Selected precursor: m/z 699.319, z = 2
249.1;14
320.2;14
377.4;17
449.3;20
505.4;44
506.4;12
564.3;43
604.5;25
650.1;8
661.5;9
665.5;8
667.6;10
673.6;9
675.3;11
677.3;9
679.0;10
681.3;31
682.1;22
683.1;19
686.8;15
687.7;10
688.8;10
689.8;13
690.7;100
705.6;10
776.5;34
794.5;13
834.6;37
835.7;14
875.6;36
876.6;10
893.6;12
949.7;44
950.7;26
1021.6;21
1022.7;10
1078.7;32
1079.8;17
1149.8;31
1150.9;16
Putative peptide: (pyro)-QHAEDETVQTTR
Estimated confidence: 99%
Modifications: cyclisation to pyroglutamate on the N-terminus; Molecular formula: C56H88N18O24; Matched intensity: 79%; Protein's organism: Selaginella moellendorffii; Neutral mass: 1396.623 Da; Order taken from the database: Q1-H2, T10-R12
Peaks accounted for: 249.1 -> b2; 320.2 -> b3; 377.4 -> y3; 449.3 -> b4; 505.4 -> y4; 506.4 -> y4 iso1; 564.3 -> b5; 604.5 -> y5; 665.5 -> a6; 675.3 -> b6-H2O; 690.7 -> precursor-H2O++; 705.6 -> y6; 776.5 -> b7-H2O; 794.5 -> b7; 834.6 -> y7; 835.7 -> y7 iso1; 875.6 -> b8-H2O; 876.6 -> b8-H2O iso1; 893.6 -> b8; 949.7 -> y8; 950.7 -> y8 iso1; 1021.6 -> b9; 1022.7 -> b9 iso1; 1078.7 -> y9; 1079.8 -> y9 iso1; 1149.8 -> y10; 1150.9 -> y10 iso1

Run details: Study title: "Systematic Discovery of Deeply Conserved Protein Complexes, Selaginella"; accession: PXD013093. The sample derives from Selaginella moellendorffii. Conditions of this sample: run type: fraction series; material: green tissue; extract: native protein extract, size exclusion chromatography; fraction: SEC fraction 04. Digestion protease: trypsin. Acquired on Orbitrap Fusion Lumos. Fragments were measured at unit resolution, so match them within 0.5 m/z.